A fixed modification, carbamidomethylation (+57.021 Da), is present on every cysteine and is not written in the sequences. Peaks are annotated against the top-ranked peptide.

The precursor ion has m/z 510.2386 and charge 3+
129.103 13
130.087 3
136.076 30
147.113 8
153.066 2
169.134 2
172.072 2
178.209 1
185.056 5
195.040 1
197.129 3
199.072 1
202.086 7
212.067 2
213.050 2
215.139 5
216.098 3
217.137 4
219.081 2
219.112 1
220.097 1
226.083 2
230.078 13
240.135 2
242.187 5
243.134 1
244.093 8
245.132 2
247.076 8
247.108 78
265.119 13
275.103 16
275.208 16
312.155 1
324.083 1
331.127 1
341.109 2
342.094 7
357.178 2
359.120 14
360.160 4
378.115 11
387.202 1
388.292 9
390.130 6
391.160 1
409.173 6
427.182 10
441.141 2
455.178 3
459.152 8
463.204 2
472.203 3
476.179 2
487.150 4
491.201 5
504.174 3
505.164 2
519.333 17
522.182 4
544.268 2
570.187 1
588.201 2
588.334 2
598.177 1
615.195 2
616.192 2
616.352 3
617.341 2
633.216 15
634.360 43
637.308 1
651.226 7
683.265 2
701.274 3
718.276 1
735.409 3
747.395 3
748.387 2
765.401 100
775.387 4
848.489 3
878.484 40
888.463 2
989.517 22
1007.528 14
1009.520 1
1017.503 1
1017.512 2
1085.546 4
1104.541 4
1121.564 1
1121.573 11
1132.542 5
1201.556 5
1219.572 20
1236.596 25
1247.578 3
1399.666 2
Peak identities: y1 +K = 147.113 | y2 +K = 275.208 | y3 +L = 388.292 | y4 +M = 519.333 | y5 +D = 634.360 | y6 +M = 765.401 | y7 +I = 878.484 | y8 +E = 1007.528 | y9 +N = 1121.573 | y10 +D = 1236.596 | y11 +Y = 1399.666 | b4 = 522.182 | b5 +E = 651.226 | y1-H2O = 129.103 | y1-NH3 = 130.087 | y5-H2O = 616.352 | y6-H2O = 747.395 | y8-H2O = 989.517 | y9-NH3 = 1104.541 | y10-NH3 = 1219.572 | b2-H2O = 275.103 | b3-H2O = 390.130 | b4-H2O = 504.174 | b5-H2O = 633.216 | a2 = 265.119 | internal-EI-CO = 215.139 | internal-NE-CO = 216.098 | internal-IM-CO = 217.137 | internal-MD-CO = 219.081 | internal-NE-H2O = 226.083 | internal-DN = 230.078 | internal-LK = 242.187 | internal-EI = 243.134 | internal-NE = 244.093 | internal-IM = 245.132 | internal-MD = 247.076 | internal-DNE-H2O = 341.109 | internal-NEI = 357.178 | internal-DNE = 359.120 | internal-IMD = 360.160 | internal-MDM = 378.115 | internal-DNEI = 472.203 | internal-IMDM = 491.201 | imm. Y = 136.076
Peptide call: EYDNEIMDMLKK - 99%
Mods: none; Elemental formula: C65H105N15O23S2; Calculated monoisotopic mass: 1527.6949 Da; Precursor mass error: -0.6 ppm; Share of listed intensity explained: 71%; Cleavages seen: 11 of 11; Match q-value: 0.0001; Observed mass: 1527.694 Da; Stretches of unproven order: none

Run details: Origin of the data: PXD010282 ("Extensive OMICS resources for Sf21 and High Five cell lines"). Species in the dataset: Spodoptera frugiperda and Trichoplusia ni. Sample details: strain: High Five; material: cells; extract: tryptic peptides, high pH reversed-phase prefractionated; method: MaxQuant Andromeda peak list, HCD FTMS. Protease used: trypsin. Charge deconvolution was applied to those fragments whose charge was readable.